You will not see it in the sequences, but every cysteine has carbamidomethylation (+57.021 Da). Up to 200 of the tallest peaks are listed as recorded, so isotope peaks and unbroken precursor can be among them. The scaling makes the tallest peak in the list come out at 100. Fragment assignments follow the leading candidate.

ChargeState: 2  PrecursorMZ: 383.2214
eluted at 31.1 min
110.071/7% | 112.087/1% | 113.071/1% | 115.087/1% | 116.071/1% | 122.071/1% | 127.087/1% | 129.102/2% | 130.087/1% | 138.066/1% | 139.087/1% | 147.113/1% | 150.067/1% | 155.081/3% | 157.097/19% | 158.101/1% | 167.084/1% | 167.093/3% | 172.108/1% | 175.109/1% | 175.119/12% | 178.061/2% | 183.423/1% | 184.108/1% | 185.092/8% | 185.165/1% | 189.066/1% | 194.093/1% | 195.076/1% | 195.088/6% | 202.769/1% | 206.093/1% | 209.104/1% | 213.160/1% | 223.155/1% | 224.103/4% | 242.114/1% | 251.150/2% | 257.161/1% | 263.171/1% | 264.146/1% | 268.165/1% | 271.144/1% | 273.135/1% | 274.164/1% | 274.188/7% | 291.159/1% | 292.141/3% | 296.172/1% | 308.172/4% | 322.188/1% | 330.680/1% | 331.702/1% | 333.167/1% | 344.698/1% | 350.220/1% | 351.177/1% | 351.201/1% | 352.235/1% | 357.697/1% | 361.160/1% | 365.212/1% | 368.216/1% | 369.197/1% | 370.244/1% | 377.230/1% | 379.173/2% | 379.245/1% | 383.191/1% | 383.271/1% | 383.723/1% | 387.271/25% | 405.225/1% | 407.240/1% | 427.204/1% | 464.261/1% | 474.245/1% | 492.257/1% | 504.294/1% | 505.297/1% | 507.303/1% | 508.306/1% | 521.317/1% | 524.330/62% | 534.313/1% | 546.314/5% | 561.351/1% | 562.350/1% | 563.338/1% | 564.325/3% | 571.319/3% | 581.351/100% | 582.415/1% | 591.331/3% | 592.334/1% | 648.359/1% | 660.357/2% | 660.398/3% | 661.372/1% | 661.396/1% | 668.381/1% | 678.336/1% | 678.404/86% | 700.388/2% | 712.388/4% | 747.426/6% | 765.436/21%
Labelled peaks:
110.07 H immonium
112.09 R-17 immonium
127.09 internal PG-28
155.08 internal PG
157.10 a2
158.10 a2 13C
167.08 b2-18
167.09 internal GH-28
175.12 y1
185.09 b2
185.17 internal LV-28
195.09 internal GH
213.16 internal LV
223.16 internal HL-28
224.10 b3-18
242.11 b3
251.15 internal HL
257.16 y2-17
274.19 y2
292.14 internal PGH
308.17 internal GHL
350.22 internal HLV
351.18 a4
361.16 b4-18
370.24 y3-17
379.17 b4
387.27 y3
405.23 internal PGHL
407.24 internal GHLV
464.26 a5
474.25 b5-18
492.26 b5
504.29 internal PGHLV
505.30 internal PGHLV 13C
507.30 y4-17
508.31 y4-17 13C
524.33 y4
564.33 y5-17
581.35 y5
661.37 y6-17
678.40 y6
765.44 precursor
Top hit: SPGHLVR (99%)
Modified residues: none; Matched intensity: 87%; Cleavages seen: 6 of 6

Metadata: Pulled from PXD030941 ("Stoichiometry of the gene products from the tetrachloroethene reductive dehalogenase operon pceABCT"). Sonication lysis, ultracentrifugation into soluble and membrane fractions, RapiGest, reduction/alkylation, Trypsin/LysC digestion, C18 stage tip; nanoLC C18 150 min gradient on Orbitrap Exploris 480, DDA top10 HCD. Protease: trypsin. Measured on Orbitrap Exploris 480.